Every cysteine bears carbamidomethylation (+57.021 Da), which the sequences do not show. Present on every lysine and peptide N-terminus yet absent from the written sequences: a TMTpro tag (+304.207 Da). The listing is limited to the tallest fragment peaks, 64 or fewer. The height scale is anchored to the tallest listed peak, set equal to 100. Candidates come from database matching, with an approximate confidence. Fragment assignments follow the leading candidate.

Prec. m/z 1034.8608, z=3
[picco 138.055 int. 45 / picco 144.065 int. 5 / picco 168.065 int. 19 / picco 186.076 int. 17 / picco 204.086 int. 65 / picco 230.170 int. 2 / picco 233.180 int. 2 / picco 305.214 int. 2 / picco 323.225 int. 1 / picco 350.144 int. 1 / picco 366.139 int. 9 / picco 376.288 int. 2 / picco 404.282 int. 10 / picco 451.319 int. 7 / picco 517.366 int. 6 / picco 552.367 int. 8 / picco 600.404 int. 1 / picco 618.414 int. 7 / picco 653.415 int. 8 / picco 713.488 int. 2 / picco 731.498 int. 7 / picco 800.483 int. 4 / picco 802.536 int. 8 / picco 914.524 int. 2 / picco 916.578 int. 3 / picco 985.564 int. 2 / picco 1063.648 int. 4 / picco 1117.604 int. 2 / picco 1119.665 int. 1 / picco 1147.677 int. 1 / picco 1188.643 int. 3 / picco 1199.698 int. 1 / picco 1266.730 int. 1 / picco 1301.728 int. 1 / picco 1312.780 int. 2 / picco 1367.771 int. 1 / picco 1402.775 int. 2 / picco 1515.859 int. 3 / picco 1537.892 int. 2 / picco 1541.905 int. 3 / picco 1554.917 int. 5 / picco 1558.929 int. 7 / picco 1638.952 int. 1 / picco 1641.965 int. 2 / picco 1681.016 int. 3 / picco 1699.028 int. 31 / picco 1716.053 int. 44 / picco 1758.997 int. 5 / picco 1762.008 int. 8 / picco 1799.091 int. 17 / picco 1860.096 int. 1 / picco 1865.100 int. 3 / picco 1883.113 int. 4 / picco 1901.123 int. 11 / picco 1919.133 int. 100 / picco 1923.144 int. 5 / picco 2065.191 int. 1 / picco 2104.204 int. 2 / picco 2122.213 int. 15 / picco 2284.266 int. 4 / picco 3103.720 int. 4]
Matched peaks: y(1) +K (451.32) | y(2) +T (552.37) | y(3) +T (653.42) | y(4) +F (800.48) | y(5) +N (914.52) | y(6) +A (985.56) | y(8) +TL (1199.70) | y(9) +L (1312.78) | b(1) +V (404.28) | b(2) +L (517.37) | b(3) +T (618.41) | b(4) +L (731.50) | b(5) +A (802.54) | b(6) +N (916.58) | b(7) +F (1063.65) | b(3)-H2O (600.40) | b(4)-H2O (713.49) | b(8)-NH3 (1147.68) | a(1) (376.29) | ox HexNAc fragment (138.06) | ox HexNAc fragment (144.07) | ox HexNAc-2H2O (168.07) | ox HexNAc-H2O (186.08) | ox HexNAc (204.09) | ox HexHexNAc (366.14) | Y0 (1716.05) | Y1 (1919.13) | Y2 (2122.21) | Y3 (2284.27) | whole tag (305.21)
Top hit: VLTLANFTTK carrying about 1387 Da of N-glycan of unsettled composition [0.90]
Measured neutral mass: 3101.561 Da

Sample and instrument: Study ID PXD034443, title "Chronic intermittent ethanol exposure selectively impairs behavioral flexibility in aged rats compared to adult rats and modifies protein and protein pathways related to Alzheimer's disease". Origin (species): Rattus norvegicus. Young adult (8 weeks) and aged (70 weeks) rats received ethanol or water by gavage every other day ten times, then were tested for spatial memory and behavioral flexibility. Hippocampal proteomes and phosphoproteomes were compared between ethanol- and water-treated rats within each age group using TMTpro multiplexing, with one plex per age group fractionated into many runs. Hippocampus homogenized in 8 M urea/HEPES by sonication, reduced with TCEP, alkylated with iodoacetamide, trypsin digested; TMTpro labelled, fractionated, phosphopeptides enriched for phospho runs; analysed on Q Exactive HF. The sample: material: hippocampus; time: aged (70 weeks old at start); tmt mix: ethanol gavage and water gavage rats; fraction: 19. The enzyme used for digestion was trypsin. Instrument | Q Exactive HF.